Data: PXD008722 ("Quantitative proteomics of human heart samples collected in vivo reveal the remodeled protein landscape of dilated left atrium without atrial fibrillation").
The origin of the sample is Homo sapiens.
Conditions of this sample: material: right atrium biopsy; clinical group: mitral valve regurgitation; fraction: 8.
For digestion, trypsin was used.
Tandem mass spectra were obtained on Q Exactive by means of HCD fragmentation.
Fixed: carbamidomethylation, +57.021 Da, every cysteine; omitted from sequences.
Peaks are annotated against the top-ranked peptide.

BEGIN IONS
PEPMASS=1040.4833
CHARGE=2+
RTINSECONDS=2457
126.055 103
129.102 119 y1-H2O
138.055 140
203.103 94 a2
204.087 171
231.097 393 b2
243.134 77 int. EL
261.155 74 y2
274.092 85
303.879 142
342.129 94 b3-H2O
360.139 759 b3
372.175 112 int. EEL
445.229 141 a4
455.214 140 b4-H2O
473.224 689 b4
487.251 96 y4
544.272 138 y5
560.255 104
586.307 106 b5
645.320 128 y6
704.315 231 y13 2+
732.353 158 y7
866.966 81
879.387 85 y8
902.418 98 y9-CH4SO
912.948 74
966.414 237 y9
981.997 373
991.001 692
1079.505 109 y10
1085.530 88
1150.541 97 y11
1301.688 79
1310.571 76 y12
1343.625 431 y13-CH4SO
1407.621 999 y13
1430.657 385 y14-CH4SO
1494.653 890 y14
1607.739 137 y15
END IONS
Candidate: TEELISPCALSM(+15.99)STGPENK (high, 99%)
PTMs: oxidation on M12 | Chemical formula: C85H142N22O34S2 | Intensity explained: 77% | Source protein: Muscular LMNA-interacting protein (MLIP, Q5VWP3) | Order not shown by the fragments: T1-E2, P16-E17, N18-K19